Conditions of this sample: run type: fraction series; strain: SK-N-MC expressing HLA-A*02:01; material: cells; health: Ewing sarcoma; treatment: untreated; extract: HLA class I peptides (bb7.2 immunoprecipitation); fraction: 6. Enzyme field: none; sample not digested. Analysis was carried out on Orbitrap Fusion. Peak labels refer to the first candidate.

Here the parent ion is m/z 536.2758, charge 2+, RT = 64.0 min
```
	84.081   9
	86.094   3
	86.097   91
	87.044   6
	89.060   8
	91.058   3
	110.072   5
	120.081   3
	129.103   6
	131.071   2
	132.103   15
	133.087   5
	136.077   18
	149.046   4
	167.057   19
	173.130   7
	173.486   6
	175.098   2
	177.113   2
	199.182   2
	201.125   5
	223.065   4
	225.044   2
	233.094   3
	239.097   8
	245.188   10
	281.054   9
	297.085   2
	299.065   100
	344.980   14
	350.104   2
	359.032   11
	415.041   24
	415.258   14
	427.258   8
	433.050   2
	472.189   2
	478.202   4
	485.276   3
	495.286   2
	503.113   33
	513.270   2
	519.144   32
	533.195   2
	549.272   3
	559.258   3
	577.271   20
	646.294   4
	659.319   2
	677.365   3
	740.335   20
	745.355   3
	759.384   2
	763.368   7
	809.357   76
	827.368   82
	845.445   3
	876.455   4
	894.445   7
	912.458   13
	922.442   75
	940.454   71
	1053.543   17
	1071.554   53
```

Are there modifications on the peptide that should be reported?
Yes, the peptide carries oxidation on M2.

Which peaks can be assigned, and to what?
imm. K-NH3 84.081; imm. L/I 86.097; y1 132.103; imm. Y 136.077; SI-CO internal 173.130; SI internal 201.125; y2 245.188; M(+15.99)SD internal 350.104; b4 478.202; y4 495.286; b5-CH4SO 513.270; a5 549.272; b5-H2O 559.258; b5 577.271; b6 740.335; b7-CH4SO 763.368; b7-H2O 809.357; b7 827.368; b8-CH4SO 876.455; a8 912.458; b8-H2O 922.442; b8 940.454; prec 1071.554

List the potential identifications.
KM(+15.99)SDVYSIL
Assignment confidence: 99%

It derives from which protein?
Exostosin-2 (EXT2, Q93063), residues 369 to 377.

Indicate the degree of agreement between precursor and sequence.
The error is +4.9 ppm, given a calculated m/z of 536.2732.

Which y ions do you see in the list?
y1, y2 and y4.